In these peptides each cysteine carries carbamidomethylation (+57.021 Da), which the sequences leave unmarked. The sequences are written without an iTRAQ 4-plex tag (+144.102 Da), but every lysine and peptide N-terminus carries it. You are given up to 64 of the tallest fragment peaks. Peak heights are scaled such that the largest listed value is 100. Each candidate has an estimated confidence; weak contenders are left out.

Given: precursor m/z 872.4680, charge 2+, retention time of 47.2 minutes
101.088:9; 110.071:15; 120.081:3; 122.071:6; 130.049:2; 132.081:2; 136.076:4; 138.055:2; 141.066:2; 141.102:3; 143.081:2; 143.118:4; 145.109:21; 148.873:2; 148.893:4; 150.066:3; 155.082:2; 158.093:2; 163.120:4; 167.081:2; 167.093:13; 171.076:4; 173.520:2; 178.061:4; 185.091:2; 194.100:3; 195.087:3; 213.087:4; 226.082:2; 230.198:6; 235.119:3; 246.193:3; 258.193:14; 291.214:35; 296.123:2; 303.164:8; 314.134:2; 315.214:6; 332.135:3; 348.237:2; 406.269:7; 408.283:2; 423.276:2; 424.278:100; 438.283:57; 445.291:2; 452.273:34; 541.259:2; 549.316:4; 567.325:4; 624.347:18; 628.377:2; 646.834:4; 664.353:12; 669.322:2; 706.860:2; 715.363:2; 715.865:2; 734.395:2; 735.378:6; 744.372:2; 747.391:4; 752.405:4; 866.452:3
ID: LGHPDTLNQGEFK
Estimated probability: 0.99
Theoretical neutral mass: 1742.9195 Da
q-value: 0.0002
From protein: Protein S100-A9 (S100A9, P06702)
Precursor neutral mass: 1742.921 Da
Residues whose order the peaks leave open: P4-D5, T6-L7
Explained peaks:
H immonium 110.071
F immonium 120.081
whole tag 145.109
int GH-CO 167.093
int PD-CO 185.091
int GH 195.087
int PD 213.087
a1 230.198
int HP 235.119
b1 258.193
y1 291.214
int PDT-H2O 296.123
int PDT 314.134
b2 315.214
a3 424.278
y2 438.283
b3 452.273
int PDTLN 541.259
y3-H2O 549.316
y3 567.325
y4 624.347
y10^2+ 646.834
b5 664.353
int PDTLNQ 669.322
y11^2+ 715.363
y11^2+ M+1 715.865
y5-H2O 734.395
y5-NH3 735.378
b6-H2O 747.391
y5 752.405
y6 866.452

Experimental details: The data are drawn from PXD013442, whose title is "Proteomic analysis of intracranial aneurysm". Sample organism: Homo sapiens. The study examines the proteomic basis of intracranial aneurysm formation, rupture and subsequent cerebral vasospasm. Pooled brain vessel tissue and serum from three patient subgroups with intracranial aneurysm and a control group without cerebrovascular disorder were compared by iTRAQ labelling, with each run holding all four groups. Pooled tissue disrupted in liquid nitrogen, lysed in 0.5% SDS/100 mM TEAB, BCA assay; serum pooled and depleted with MARS-14 column; iTRAQ labelling; LC-MS/MS on LTQ Orbitrap. Experimental condition: material: brain vessel tissue; groups in itraq mix: control and three intracranial aneurysm subgroups (pooled). For digestion, trypsin was used. Note that the data were acquired on LTQ Orbitrap with HCD fragmentation.